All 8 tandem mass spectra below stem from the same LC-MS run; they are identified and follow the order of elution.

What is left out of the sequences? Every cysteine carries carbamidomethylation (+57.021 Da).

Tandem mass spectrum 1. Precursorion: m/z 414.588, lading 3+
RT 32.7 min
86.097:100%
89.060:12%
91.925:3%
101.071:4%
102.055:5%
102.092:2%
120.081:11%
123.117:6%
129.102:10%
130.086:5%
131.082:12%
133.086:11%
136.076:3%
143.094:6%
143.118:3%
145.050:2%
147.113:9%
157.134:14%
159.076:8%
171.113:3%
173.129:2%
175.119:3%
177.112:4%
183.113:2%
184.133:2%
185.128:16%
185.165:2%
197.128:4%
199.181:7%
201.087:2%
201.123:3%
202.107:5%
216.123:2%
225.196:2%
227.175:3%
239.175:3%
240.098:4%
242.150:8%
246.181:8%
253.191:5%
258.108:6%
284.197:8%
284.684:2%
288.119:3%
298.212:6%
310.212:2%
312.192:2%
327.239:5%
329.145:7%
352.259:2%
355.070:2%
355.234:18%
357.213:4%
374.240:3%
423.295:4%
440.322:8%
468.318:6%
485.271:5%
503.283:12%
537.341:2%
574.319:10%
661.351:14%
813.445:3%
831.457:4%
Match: IALLGLSAEQVK [0.99]
Elemental formula: C56H100N14O17; Matched intensity: 74%; Order not shown by the fragments: I1-A2
Marked peaks: 86.097 immonium L/I | 101.071 immonium Q | 102.055 immonium E | 129.102 y1-H2O | 130.086 y1-NH3 | 131.082 SA-CO internal | 143.118 LG-CO internal | 147.113 y1 | 157.134 a2 | 159.076 SA internal | 171.113 LG internal | 173.129 LS-CO internal | 183.113 LS-H2O internal | 185.128 b2 | 199.181 LL-CO internal | 201.087 AE internal | 201.123 LS internal | 227.175 LL internal | 240.098 EQ-H2O internal | 246.181 y2 | 258.108 EQ internal | 284.197 LLG internal | 288.119 SAE internal | 298.212 b3 | 329.145 AEQ internal | 355.234 ALLG internal | 357.213 y3-NH3 | 374.240 y3 | 440.322 a5 | 468.318 b5 | 485.271 y4-H2O | 503.283 y4 | 574.319 y5 | 661.351 y6 | 813.445 y8-H2O | 831.457 y8

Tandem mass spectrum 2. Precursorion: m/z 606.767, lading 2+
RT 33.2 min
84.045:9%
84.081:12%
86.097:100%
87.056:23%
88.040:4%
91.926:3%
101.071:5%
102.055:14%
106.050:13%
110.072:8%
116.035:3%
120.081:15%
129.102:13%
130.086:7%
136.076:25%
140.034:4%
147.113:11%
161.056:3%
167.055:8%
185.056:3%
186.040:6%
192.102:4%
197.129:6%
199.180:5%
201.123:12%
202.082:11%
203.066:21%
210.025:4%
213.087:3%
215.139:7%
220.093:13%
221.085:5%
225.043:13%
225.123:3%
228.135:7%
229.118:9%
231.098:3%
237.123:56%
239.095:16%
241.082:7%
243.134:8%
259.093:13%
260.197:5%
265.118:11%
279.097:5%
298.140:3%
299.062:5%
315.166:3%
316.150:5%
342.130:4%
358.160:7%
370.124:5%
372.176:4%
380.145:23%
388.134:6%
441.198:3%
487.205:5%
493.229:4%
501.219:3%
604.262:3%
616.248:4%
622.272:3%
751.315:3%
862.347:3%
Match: TYDLEEELNS [0.99]
Elemental formula: C51H77N11O23; Matched intensity: 71%; Order not shown by the fragments: T1-Y2, E7-L8
Marked peaks: 84.045 immonium E-H2O | 86.097 immonium L/I | 87.056 immonium N | 88.040 y1-H2O | 102.055 immonium E | 106.050 y1 | 136.076 immonium Y | 201.123 DL-CO internal | 202.082 y2-H2O | 203.066 y2-NH3 | 215.139 LE-CO internal | 220.093 y2 | 225.123 LE-H2O internal | 228.135 LN internal | 229.118 DL internal | 231.098 EE-CO internal | 237.123 a2 | 241.082 EE-H2O internal | 243.134 LE internal | 259.093 EE internal | 265.118 b2 | 279.097 YD internal | 315.166 y3-H2O | 316.150 y3-NH3 | 358.160 DLE internal | 370.124 EEE-H2O internal | 372.176 LEE internal | 380.145 b3 | 388.134 EEE internal | 487.205 DLEE internal | 493.229 b4 | 501.219 LEEE internal | 604.262 b5-H2O | 622.272 b5 | 751.315 b6 | 862.347 b7-H2O

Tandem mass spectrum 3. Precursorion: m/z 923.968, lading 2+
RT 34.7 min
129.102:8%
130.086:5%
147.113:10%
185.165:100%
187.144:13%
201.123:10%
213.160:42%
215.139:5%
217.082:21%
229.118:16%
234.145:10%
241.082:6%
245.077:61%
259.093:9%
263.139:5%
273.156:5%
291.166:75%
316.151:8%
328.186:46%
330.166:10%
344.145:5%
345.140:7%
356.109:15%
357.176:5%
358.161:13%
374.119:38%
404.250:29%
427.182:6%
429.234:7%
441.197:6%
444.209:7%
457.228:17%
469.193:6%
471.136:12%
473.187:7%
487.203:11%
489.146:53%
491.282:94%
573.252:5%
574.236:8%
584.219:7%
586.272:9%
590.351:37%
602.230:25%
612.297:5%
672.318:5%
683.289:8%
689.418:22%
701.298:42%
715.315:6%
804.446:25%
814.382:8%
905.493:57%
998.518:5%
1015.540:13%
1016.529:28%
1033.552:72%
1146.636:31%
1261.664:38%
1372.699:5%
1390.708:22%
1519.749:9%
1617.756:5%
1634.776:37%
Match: VIDEEDIQTDVVSIGSK [0.99]
Elemental formula: C78H131N19O32; Matched intensity: 89%; Order not shown by the fragments: V1-I2
Marked peaks: 129.102 y1-H2O | 130.086 y1-NH3 | 147.113 y1 | 185.165 a2 | 201.123 SI internal | 213.160 b2 | 217.082 TD internal | 229.118 ID internal | 234.145 y2 | 241.082 EE-H2O internal | 245.077 DE internal | 259.093 EE internal | 273.156 y3-H2O | 291.166 y3 | 316.151 TDV internal | 328.186 b3 | 345.140 QTD internal | 356.109 DEE-H2O internal | 357.176 DIQ internal | 358.161 IDE internal | 374.119 DEE internal | 404.250 y4 | 429.234 a4 | 444.209 QTDV internal | 457.228 b4 | 487.203 IDEE internal | 489.146 DEED internal | 491.282 y5 | 586.272 b5 | 590.351 y6 | 683.289 b6-H2O | 689.418 y7 | 701.298 b6 | 804.446 y8 | 814.382 b7 | 905.493 y9 | 1015.540 y10-H2O | 1016.529 y10-NH3 | 1033.552 y10 | 1146.636 y11 | 1261.664 y12 | 1372.699 y13-H2O | 1390.708 y13 | 1519.749 y14 | 1617.756 y15-NH3 | 1634.776 y15

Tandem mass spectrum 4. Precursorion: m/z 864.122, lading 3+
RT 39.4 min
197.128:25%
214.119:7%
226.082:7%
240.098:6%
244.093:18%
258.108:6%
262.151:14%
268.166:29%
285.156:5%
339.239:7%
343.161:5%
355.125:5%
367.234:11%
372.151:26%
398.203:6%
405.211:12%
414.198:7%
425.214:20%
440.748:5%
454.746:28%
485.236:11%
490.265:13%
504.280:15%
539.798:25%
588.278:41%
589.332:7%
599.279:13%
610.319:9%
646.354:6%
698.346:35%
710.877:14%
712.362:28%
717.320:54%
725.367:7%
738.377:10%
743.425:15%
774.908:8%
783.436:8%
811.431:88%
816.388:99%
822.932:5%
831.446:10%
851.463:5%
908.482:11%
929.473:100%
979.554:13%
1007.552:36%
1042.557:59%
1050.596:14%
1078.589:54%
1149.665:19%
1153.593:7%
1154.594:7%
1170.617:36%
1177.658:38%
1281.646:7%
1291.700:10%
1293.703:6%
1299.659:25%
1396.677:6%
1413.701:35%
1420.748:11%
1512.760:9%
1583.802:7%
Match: VPSREEIPVAVNEQLIVEYYSR [0.99]
Elemental formula: C116H184N30O37; Matched intensity: 93%; Order not shown by the fragments: V1-P2, S3-E5, S21-R22
Marked peaks: 197.128 b2 | 214.119 VN internal | 226.082 NE-H2O internal | 240.098 EQ-H2O internal | 244.093 NE internal | 258.108 EQ internal | 262.151 y2 | 268.166 PVA internal | 285.156 b5^2 | 343.161 VNE internal | 367.234 PVAV internal | 372.151 NEQ internal | 414.198 AVNE internal | 425.214 y3 | 454.746 b8^2 | 485.236 NEQL internal | 504.280 b9^2 | 539.798 b10^2 | 588.278 y4 | 589.332 b11^2 | 599.279 PSREE internal | 610.319 PVAVNE internal | 646.354 b12^2 | 698.346 b6 | 710.877 b13^2 | 712.362 PSREEI internal | 717.320 y5 | 774.908 b14^2 | 783.436 a7 | 811.431 b7 | 816.388 y6 | 822.932 b15-NH3^2 | 831.446 b15^2 | 908.482 b8 | 929.473 y7 | 979.554 a9 | 1007.552 b9 | 1042.557 y8 | 1050.596 a10 | 1078.589 b10 | 1149.665 a11 | 1153.593 y9-NH3 | 1154.594 y9-NH3+i | 1170.617 y9 | 1177.658 b11 | 1281.646 y10-H2O | 1291.700 b12 | 1299.659 y10 | 1396.677 y11-NH3 | 1413.701 y11 | 1420.748 b13 | 1512.760 y12 | 1583.802 y13

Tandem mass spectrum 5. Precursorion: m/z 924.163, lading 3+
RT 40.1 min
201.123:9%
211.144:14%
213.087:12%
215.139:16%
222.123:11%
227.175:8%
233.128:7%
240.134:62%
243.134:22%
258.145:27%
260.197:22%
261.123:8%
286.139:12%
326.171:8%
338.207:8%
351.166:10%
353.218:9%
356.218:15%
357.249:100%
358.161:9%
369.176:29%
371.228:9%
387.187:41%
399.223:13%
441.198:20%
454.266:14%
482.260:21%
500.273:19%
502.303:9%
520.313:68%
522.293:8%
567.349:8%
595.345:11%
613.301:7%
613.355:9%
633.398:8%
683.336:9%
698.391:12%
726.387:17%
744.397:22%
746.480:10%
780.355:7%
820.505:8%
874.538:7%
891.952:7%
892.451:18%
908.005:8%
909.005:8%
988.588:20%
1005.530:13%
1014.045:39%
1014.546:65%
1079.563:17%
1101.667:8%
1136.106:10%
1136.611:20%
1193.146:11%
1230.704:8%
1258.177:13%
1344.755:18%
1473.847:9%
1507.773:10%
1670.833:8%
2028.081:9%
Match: EKEILMPDIDNKNELNQLIYPIK [0.99]
Elemental formula: C124H204N30O39S; Matched intensity: 80%; Order not shown by the fragments: E1-K2, P7-D8, I9-K12, I22-K23
Marked peaks: 211.144 PI internal | 213.087 PD internal | 215.139 EI-CO internal | 227.175 IL internal | 233.128 YP-CO internal | 240.134 b2-H2O | 243.134 EI internal | 258.145 b2 | 260.197 y2 | 261.123 YP internal | 326.171 PDI internal | 338.207 EIL-H2O internal | 353.218 KEI-H2O internal | 356.218 EIL internal | 357.249 y3 | 369.176 b3-H2O | 371.228 KEI internal | 387.187 b3 | 441.198 PDID internal | 482.260 b4-H2O | 500.273 b4 | 502.303 y4-H2O | 520.313 y4 | 595.345 b5-H2O | 613.355 b5 | 633.398 y5 | 683.336 PDIDNK internal | 726.387 b6-H2O | 744.397 b6 | 746.480 y6 | 874.538 y7 | 891.952 b15^2 | 908.005 y15^2 | 988.588 y8 | 1005.530 y17-NH3^2 | 1014.045 y17^2 | 1014.546 y17^2+i | 1079.563 y18^2 | 1101.667 y9 | 1136.106 y19^2 | 1136.611 y19^2+i | 1230.704 y10 | 1344.755 y11

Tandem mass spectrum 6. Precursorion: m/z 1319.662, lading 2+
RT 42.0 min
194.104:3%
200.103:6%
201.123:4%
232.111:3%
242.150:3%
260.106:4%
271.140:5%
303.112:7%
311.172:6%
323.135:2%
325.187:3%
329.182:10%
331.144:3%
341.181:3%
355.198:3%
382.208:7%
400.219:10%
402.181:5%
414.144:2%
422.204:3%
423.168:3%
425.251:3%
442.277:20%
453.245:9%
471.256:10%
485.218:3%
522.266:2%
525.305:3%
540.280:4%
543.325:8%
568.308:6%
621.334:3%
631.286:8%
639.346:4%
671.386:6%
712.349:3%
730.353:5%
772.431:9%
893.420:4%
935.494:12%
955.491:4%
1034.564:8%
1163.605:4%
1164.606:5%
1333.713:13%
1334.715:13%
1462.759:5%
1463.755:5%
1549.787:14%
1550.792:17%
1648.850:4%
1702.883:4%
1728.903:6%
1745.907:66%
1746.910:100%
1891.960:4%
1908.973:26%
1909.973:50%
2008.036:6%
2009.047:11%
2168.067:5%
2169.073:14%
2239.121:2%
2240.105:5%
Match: SLQAACVYPVSEGLEVYTQTPAVR [0.99]
Elemental formula: C116H184N30O38S; Matched intensity: 87%; Order not shown by the fragments: S1-L2, G13-L14, P21-R24
Marked peaks: 200.103 QA internal | 201.123 b2 | 232.111 CV-CO internal | 242.150 LQ internal | 260.106 CV internal | 271.140 QAA internal | 303.112 AAC internal | 311.172 b3-H2O | 329.182 b3 | 331.144 ACV internal | 382.208 b4-H2O | 400.219 b4 | 402.181 AACV internal | 423.168 CVY internal | 425.251 y4-NH3 | 442.277 y4 | 453.245 b5-H2O | 471.256 b5 | 543.325 y5 | 631.286 b6 | 671.386 y6 | 712.349 b7-H2O | 730.353 b7 | 772.431 y7 | 893.420 b8 | 935.494 y8 | 1034.564 y9 | 1163.605 y10 | 1164.606 y10+i | 1333.713 y12 | 1334.715 y12+i | 1462.759 y13 | 1463.755 y13+i | 1549.787 y14 | 1550.792 y14+i | 1648.850 y15 | 1745.907 y16 | 1746.910 y16+i | 1908.973 y17 | 1909.973 y17+i | 2008.036 y18 | 2009.047 y18+i | 2168.067 y19 | 2239.121 y20

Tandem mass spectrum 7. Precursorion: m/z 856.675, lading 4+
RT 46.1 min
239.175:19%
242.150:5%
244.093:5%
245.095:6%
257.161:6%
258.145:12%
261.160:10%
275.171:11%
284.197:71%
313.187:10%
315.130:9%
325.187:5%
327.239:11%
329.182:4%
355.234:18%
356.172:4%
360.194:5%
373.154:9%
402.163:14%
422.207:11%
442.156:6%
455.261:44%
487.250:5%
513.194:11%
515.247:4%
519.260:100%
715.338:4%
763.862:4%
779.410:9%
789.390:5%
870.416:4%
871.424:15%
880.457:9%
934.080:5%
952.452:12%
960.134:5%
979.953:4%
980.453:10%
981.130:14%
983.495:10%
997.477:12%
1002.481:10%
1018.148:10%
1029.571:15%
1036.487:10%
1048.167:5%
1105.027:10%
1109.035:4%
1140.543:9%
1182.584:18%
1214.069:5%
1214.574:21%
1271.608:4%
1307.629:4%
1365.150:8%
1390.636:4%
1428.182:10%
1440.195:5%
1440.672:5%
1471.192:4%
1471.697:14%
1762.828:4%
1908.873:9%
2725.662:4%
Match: GLLAQSGADAIFAHIGYGENWEDKTFIPM[Oxidation]QK [0.90]
Elemental formula: C155H231N39O47S; Matched intensity: 59%; Order not shown by the fragments: G1-L3, S6-I11, G16-K24, F26-I27, Q30-K31
Marked peaks: 244.093 EN internal | 245.095 PM[Oxidation] internal | 257.161 y2-H2O | 258.145 y2-NH3 | 261.160 IF internal | 275.171 y2 | 284.197 b3 | 313.187 LAQ internal | 315.130 GADA internal | 327.239 a4 | 355.234 b4 | 356.172 FAH internal | 373.154 PM[Oxidation]Q internal | 422.207 y3 | 455.261 y4-CH4SO | 519.260 y4 | 779.410 y6 | 880.457 y7 | 979.953 y16^2 | 980.453 y16^2+i | 981.130 y26^3 | 1036.487 y17^2 | 1105.027 y18^2 | 1140.543 y19^2 | 1214.069 y20^2 | 1471.192 y26^2 | 1471.697 y26^2+i

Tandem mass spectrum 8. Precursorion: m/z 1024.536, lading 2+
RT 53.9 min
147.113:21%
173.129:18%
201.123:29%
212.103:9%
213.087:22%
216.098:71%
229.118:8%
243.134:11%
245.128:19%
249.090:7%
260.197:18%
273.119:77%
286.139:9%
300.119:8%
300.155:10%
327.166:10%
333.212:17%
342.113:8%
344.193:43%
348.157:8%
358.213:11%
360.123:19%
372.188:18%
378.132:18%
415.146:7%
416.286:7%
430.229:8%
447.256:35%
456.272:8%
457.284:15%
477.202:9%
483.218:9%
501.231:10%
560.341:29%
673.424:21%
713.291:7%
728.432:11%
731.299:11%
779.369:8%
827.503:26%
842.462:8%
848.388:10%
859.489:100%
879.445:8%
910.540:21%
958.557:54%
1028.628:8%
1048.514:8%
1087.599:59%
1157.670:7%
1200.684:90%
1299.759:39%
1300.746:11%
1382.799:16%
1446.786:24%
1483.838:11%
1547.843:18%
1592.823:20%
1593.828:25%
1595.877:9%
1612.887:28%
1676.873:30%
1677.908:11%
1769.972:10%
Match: SQGVETM[Oxidation]VLEVGELLNSVK [0.99]
Elemental formula: C87H150N22O32S; Matched intensity: 72%; Order not shown by the fragments: S1-Q2, G12-E13, S17-V18
Marked peaks: 147.113 y1 | 201.123 VE-CO internal | 216.098 b2 | 229.118 VE internal | 243.134 LE internal | 249.090 TM[Oxidation] internal | 273.119 b3 | 286.139 GVE internal | 300.155 GEL internal | 333.212 y3 | 344.193 a4 | 348.157 TM[Oxidation]V internal | 360.123 ETM[Oxidation]-H2O internal | 372.188 b4 | 378.132 ETM[Oxidation] internal | 430.229 y4-NH3 | 447.256 y4 | 477.202 VETM[Oxidation] internal | 483.218 b5-H2O | 501.231 b5 | 560.341 y5 | 673.424 y6 | 731.299 b7-H2O | 842.462 y8-NH3 | 848.388 b8 | 859.489 y8 | 958.557 y9 | 1087.599 y10 | 1200.684 y11 | 1299.759 y12 | 1446.786 y13 | 1483.838 y14-CH4SO | 1547.843 y14 | 1612.887 y15-CH4SO | 1676.873 y15

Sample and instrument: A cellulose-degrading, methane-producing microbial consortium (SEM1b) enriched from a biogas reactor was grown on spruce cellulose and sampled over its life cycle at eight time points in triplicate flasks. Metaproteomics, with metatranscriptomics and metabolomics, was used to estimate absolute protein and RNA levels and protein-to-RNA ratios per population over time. Experimental condition: organism: SEM1b microbial consortium (Ruminiclostridium thermocellum, Coprothermobacter proteolyticus, Methanothermobacter thermautotrophicus and others); material: cells from culture; medium: spruce cellulose medium; time: 13 h. Proteolysis: trypsin. Fragmentation was carried out by HCD, with Q Exactive as the instrument.